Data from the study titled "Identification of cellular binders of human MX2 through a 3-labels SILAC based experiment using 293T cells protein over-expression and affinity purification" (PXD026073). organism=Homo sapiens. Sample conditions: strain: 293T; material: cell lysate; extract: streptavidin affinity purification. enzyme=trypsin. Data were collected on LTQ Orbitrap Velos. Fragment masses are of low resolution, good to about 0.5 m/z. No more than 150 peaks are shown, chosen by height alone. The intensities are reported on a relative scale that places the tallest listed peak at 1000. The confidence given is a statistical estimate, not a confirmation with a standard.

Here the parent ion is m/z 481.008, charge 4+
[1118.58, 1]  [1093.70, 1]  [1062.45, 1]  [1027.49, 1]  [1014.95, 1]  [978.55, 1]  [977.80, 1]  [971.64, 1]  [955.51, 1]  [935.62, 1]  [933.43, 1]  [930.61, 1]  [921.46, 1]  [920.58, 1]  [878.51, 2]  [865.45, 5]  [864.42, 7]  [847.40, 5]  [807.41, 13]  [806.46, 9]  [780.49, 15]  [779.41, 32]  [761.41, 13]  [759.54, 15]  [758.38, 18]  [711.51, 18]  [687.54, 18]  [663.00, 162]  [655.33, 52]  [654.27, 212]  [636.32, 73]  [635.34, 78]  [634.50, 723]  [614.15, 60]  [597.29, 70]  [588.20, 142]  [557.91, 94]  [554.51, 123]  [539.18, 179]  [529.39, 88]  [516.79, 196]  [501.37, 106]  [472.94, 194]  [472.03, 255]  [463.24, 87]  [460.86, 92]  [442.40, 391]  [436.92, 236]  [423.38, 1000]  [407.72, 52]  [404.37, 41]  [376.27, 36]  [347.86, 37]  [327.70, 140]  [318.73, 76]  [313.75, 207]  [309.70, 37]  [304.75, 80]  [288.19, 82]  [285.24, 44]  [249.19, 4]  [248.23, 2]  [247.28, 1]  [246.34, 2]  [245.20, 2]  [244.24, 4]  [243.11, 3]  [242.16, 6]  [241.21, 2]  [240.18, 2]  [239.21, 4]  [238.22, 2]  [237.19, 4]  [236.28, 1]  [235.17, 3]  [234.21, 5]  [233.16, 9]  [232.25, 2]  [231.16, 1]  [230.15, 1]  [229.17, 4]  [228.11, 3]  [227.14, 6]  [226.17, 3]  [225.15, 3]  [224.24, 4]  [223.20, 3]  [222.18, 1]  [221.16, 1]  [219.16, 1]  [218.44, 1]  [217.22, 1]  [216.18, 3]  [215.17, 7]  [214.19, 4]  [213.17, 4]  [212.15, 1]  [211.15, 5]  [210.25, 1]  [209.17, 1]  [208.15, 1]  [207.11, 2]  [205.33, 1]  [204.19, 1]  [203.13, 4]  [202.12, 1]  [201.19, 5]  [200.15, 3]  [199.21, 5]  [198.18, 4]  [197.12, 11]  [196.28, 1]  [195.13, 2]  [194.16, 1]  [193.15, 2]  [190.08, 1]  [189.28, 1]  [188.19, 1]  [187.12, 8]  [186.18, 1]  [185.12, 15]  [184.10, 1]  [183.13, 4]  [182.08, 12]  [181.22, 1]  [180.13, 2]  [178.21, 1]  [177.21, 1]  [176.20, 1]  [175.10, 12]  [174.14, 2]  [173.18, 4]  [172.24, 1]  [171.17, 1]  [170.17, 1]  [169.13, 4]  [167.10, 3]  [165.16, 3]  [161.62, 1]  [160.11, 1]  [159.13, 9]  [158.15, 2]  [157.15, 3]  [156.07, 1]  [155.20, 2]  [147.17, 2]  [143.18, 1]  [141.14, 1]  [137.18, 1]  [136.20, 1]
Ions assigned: y11^3 at 423.38, y11^2 at 634.50, b6 at 654.27, b6^2 at 327.70, y9^2 at 529.39, y5-H2O at 597.29, b6 iso1 at 655.33, b7^2 at 376.27
Peptide: SVH(cam)SSVPLLNSKDPIDR
Chance of being right: 30%
Not ruled out: SVHSSVPLLNSKD(cam)PIDR (confidence 15%); SVHSSVPLLNSK(cam)DPIDR (confidence 10%); (cam)-SVHSSVPLLNSKDPIDR (confidence 10%); something else (confidence 35%)
Positional isomers that this scan does not fully resolve.
Neutral mass: 1920.003 Da